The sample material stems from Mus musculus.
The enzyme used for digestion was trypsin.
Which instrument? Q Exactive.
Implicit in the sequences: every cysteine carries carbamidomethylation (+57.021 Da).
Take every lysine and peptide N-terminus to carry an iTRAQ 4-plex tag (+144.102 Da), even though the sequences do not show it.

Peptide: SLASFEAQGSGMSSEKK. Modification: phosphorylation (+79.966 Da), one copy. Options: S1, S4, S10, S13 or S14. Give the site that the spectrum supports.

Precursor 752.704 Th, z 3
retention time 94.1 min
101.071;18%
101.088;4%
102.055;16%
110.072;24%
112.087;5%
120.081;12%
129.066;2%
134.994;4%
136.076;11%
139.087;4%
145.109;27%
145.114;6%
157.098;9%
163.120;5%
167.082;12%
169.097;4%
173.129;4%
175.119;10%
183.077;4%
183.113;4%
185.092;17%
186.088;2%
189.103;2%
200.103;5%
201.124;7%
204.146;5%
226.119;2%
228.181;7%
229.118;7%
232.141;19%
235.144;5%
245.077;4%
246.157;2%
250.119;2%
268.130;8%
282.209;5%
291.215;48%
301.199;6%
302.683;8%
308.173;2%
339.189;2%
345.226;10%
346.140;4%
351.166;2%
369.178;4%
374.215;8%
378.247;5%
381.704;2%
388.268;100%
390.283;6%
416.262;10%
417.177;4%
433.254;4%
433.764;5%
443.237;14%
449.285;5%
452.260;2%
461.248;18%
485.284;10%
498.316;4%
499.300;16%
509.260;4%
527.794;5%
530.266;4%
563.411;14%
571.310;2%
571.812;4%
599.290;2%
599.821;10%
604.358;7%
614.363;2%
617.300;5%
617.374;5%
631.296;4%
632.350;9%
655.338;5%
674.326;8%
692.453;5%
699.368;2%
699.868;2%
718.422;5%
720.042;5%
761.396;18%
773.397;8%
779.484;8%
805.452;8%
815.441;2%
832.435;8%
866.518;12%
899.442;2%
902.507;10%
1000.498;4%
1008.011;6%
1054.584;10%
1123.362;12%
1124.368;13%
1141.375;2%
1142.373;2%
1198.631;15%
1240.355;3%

Modification site S4, peptide SLAS[+79.9663]FEAQGSGMSSEKK. Evidence: b1 at 232.141, b2 at 345.226 and b3 at 416.262. Fits S4. Does not fit S1. S4 fits y8(2+) at 571.310, y9(2+) at 599.821 and y9 at 1198.631; the alternative, S10, fails to. When tested against y5 at 866.518, y7 at 1054.584 and y9 at 1198.631, the placement at S4 holds and the placement at S13 does not.

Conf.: very strong, 99%
Identified fragments: y1 +K at 291.215; y2 +K at 563.411; y2(2+) at 282.209; y3 +E at 692.453; y4 +S at 779.484; y5 +S at 866.518; y5(2+) at 433.764; y7 +GM at 1054.584; y7(2+) at 527.794; y8(2+) +S at 571.310; y9 +G at 1198.631; y9(2+) at 599.821; y11(2+) +AQ at 699.368; b1 +S at 232.141; b2 +L at 345.226; b3 +A at 416.262; y10-NH3(2+) at 655.338; b4-H3PO4 at 485.284; b5-H3PO4 at 632.350; b6-H3PO4 at 761.396; b7-H3PO4 at 832.435; a1 at 204.146; a3 at 388.268; p-H3PO4(3+) at 720.042; QG internal at 186.088; AQ internal at 200.103; imm. Q at 101.071; imm. E at 102.055; imm. F at 120.081; intact tag at 145.109; y11(2+) isotope at 699.868